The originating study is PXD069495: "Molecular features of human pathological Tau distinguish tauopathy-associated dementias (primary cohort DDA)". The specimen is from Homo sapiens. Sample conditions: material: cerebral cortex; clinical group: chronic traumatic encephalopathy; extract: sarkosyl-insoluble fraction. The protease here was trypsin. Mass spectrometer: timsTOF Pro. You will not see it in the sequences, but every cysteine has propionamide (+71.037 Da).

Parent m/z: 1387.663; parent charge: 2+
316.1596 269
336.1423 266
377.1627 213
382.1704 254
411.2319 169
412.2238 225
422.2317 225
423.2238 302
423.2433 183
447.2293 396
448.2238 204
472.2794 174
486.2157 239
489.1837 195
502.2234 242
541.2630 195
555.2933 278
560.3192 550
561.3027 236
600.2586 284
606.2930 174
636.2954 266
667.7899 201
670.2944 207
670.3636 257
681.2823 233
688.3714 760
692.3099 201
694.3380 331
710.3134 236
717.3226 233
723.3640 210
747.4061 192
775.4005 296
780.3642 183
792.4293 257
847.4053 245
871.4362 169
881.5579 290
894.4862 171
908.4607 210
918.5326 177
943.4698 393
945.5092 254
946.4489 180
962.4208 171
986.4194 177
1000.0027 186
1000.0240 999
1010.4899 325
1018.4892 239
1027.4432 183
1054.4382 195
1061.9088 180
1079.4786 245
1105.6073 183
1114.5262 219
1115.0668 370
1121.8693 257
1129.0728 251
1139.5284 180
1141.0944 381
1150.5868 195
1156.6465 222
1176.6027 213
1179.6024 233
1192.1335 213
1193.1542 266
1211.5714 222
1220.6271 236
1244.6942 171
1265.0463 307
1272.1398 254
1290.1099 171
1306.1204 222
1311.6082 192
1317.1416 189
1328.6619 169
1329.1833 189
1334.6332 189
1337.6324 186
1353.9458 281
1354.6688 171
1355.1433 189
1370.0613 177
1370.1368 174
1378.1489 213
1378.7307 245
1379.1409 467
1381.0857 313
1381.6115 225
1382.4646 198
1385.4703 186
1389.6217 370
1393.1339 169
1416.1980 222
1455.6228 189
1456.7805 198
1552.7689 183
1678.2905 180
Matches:
- VSM(ox)ILQSPAFCEELESMIQEQFK | 90%
PTMs: oxidation on M3 | Elemental formula: C121H192N28O40S3 | Calculated monoisotopic mass: 2773.3013 Da | Explained intensity: 16% | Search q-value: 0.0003 | Protein match: Alpha-adducin (ADD1, P35611) | Protein's organism: Homo sapiens | Measured neutral mass: 2773.311 Da
Fragment ions: 688.3714 is b6, 560.3192 is b5, 1379.1409 is prec-NH3^2, 447.2293 is b4, 1010.4899 is y8, 775.4005 is b7, 670.3636 is b6-H2O, 792.4293 is y6, 422.2317 is y3, 747.4061 is a7, 1139.5284 is y9